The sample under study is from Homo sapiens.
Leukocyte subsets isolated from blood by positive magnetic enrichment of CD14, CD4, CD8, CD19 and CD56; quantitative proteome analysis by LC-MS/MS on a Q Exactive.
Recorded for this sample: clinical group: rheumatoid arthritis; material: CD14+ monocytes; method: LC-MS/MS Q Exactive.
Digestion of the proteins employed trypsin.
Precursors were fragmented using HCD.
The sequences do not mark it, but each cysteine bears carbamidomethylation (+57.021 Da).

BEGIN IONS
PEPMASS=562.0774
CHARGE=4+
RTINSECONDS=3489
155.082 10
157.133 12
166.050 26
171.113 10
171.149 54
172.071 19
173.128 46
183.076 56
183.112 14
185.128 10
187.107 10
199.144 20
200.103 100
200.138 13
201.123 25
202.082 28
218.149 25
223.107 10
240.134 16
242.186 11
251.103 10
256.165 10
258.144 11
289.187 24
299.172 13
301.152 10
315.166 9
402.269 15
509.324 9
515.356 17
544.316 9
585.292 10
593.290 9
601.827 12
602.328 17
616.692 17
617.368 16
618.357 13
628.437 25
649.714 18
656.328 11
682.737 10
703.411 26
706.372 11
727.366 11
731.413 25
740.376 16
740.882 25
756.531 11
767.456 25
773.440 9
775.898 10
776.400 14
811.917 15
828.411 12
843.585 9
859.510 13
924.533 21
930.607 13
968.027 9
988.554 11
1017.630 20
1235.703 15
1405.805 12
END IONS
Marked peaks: 218.149: y2; 289.187: y3; 402.269: y4; 515.356: y5; 628.437: y6; 756.531: y7; 930.607: y9; 1017.630: y10; 509.324: y10 2+; 1235.703: y12; 618.357: y12 2+; 1405.805: y14; 703.411: y14 2+; 767.456: y15 2+; 924.533: y18 2+; 616.692: y18 3+; 649.714: y19 3+; 682.737: y20 3+; 544.316: y21 4+; 200.103: b2; 299.172: b3; 200.138: y2-H2O; 201.123: y2-NH3; 183.076: b2-NH3; 157.133: internal LA-CO; 171.113: internal GI; 171.149: internal VV-CO; 185.128: internal LA; 187.107: internal VS; 199.144: internal VV; 202.082: internal SN; 240.134: internal GIS-H2O; 242.186: internal LK; 256.165: internal LAA; 258.144: internal GIS; 301.152: internal VSN; 315.166: internal SNL
What it could be:
* AQVVSNLKGISMSSSKLLLAAK, probability 0.99
Mods: none | Molecular formula: C98H177N27O30S | Calculated mass: 2244.2875 Da | Bonds covered: 15 of 21 | Species: Homo sapiens | Residues the ladder does not order: S5-L7, G9-I10, S11-M12, A21-K22
Likely co-fragmented peptide: NGLSLAALKKALAAGGYDVEKNNSRIK, 5+, precursor 561.12. Ions: 172.071: b2; 617.368: y5; 731.413: y6; 859.510: y7; 988.554: y8